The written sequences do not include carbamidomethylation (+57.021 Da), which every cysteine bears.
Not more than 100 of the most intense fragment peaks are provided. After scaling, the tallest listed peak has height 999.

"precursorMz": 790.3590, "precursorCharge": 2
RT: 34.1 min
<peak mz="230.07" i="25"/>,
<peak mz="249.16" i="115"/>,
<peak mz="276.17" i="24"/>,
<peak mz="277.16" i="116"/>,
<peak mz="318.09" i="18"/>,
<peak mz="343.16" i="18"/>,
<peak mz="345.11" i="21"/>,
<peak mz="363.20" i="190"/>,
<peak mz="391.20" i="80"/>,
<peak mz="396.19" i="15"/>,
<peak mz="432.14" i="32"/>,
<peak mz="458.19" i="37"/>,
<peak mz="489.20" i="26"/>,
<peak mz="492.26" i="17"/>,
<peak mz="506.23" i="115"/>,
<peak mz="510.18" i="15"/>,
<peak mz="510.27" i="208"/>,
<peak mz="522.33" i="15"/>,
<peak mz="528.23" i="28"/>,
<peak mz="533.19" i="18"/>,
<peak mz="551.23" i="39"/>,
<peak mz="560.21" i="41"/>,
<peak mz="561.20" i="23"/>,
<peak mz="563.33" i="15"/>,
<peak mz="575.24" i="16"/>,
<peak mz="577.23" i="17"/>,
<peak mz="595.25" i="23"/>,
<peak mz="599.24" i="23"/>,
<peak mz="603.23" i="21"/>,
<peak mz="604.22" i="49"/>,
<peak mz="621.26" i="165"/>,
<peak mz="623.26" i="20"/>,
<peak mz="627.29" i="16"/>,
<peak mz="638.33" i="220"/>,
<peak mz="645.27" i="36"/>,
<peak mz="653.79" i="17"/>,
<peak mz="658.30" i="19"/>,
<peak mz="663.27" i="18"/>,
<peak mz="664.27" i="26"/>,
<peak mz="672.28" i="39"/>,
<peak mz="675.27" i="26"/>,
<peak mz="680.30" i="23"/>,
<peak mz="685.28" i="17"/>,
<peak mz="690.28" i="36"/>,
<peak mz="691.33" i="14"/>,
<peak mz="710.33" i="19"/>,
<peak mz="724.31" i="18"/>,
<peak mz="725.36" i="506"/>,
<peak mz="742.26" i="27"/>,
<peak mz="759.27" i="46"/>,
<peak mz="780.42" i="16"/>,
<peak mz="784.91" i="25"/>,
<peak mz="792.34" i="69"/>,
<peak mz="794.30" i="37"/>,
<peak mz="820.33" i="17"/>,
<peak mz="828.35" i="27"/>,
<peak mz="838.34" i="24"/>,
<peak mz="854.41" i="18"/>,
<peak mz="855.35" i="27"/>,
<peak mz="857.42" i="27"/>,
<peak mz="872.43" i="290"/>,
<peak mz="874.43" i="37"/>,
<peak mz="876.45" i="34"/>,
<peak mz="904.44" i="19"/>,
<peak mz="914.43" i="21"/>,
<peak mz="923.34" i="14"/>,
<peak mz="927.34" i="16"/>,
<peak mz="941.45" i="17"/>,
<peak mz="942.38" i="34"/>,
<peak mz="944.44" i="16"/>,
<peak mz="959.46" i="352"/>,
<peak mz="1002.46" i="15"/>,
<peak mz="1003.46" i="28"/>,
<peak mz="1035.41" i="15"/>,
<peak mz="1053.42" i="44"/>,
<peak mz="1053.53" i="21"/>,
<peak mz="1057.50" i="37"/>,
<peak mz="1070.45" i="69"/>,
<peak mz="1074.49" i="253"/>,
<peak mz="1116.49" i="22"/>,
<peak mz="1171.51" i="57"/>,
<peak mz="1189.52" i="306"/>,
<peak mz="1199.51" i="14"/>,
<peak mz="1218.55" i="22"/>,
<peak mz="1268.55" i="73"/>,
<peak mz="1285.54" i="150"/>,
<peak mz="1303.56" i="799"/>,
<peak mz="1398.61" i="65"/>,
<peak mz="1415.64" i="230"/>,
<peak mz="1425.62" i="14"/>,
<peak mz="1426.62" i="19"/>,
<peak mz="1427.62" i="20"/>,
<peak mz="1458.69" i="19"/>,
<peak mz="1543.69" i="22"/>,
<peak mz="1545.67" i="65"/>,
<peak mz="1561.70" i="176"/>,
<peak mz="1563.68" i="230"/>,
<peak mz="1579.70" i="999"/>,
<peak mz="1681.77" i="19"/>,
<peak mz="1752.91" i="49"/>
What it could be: {"YLNDDSFSQFSTR": 0.99}
Molecular formula: C69H98N18O25
Calculated monoisotopic mass: 1578.6951 Da
Mass error: +5.3 ppm
Bond coverage: 10 of 12
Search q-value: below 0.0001
Explained peaks: parent 1579.70, y11 1303.56, y6 725.36, y8 959.46, y10 1189.52, y7 872.43, y9 1074.49, y5 638.33, y4 510.27, y3 363.20, b5 621.26, y11-H2O 1285.54, b2 277.16, b4 506.23, a2 249.16, b3 391.20, b9 1070.45, y10-H2O 1171.51, b5-NH3 604.22, b9-NH3 1053.42, internal LNDD 458.19, b6-H2O 690.28, b8 942.38, internal NDDS 432.14, b7 855.35, b4-NH3 489.20, b7-NH3 838.34, y2 276.17, internal NDD 345.11, internal DDS 318.09, internal LND 343.16, y7-H2O 854.41, y4-H2O 492.26, y8-H2O 941.45, b10-H2O 1199.51

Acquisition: Origin (species): Flavobacterium johnsoniae. Protease: trypsin. The measurements were made on timsTOF Pro.